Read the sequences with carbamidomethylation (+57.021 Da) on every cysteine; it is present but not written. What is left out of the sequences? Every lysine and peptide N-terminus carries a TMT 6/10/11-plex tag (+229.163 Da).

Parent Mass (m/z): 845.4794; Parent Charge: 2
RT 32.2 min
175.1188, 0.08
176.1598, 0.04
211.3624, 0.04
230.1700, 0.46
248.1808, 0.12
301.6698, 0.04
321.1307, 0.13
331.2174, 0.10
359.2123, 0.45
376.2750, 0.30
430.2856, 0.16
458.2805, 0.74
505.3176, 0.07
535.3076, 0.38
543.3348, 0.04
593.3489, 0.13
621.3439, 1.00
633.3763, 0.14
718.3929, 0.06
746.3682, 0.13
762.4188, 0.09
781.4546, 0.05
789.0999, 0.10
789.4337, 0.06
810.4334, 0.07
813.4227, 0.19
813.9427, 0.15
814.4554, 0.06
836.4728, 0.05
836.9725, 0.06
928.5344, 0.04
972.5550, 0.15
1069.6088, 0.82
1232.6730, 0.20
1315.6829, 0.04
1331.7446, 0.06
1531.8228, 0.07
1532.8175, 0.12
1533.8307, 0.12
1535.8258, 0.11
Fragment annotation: 230.17 whole tag, 331.22 a1, 359.21 b1, 376.28 y1, 430.29 a2, 458.28 b2, 505.32 y2, 535.31 y7^2, 593.35 a3, 621.34 b3, 633.38 y3, 718.39 b4, 762.42 y4, 836.47 parent-H2O^2, 836.97 parent-H2O^2 isotope, 928.53 b6, 972.56 y6, 1069.61 y7, 1232.67 y8, 1331.74 y9
Sequence: EVYPPIEQEK
Confidence: confident
Close rivals: none close
PTMs: only the fixed ones | Theoretical neutral mass: 1688.9391 Da | Error: +3.1 ppm | Residues the ladder does not order: P5-I6

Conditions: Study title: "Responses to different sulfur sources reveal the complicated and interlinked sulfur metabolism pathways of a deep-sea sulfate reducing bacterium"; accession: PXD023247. The sample derives from Oceanidesulfovibrio marinus. Cleavage enzyme: trypsin. The instrument in this experiment was Q Exactive Plus; ions were fragmented by HCD.